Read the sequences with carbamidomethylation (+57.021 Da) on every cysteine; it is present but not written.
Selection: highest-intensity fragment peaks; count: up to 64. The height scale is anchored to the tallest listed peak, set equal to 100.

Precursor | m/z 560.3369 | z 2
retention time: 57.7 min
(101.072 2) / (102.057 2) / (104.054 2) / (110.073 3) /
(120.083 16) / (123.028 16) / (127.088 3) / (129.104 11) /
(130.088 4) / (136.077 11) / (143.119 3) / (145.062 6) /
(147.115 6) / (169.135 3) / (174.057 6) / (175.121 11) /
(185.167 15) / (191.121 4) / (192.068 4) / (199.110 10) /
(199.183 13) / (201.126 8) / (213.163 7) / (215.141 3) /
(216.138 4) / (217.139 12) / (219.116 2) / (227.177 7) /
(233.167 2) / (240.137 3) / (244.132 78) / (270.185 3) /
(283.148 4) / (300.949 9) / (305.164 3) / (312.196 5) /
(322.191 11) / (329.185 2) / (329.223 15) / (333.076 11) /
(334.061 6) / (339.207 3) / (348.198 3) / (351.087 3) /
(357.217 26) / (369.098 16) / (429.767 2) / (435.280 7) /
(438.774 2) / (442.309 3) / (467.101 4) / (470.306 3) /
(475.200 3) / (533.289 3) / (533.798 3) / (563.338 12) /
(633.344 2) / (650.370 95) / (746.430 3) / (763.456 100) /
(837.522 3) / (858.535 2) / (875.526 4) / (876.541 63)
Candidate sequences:
  SGVILSQLFR: probable, 90%
  SGVILSQIFR: unlikely, 5%
Mass alone cannot separate the I and L versions.
Modified residues: none | Formula: C51H86N14O14 | Theoretical neutral mass: 1118.6448 Da
Identified fragments (first sequence): imm Q = 101.07; imm F = 120.08; b_2 = 145.06; y_1 = 175.12; VI-CO internal = 185.17; IL-CO internal = 199.18; LS internal = 201.13; VI internal = 213.16; a_3 = 216.14; IL internal = 227.18; b_3 = 244.13; GVI internal = 270.19; y_2-NH3 = 305.16; y_2 = 322.19; LSQ internal = 329.19; a_4 = 329.22; b_4-H2O = 339.21; b_4 = 357.22; y_7-H2O++ = 429.77; y_3 = 435.28; y_7++ = 438.77; a_5 = 442.31; b_5 = 470.31; y_4 = 563.34; y_5-NH3 = 633.34; y_5 = 650.37; y_6-NH3 = 746.43; y_6 = 763.46; y_7-H2O = 858.54; y_7 = 876.54

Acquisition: Sample conditions: material: bacterial cells; medium: meat simulation medium; time: exponential growth phase. Digestion of the proteins employed trypsin. Fragment spectra were generated by HCD and measured on Q Exactive HF-X.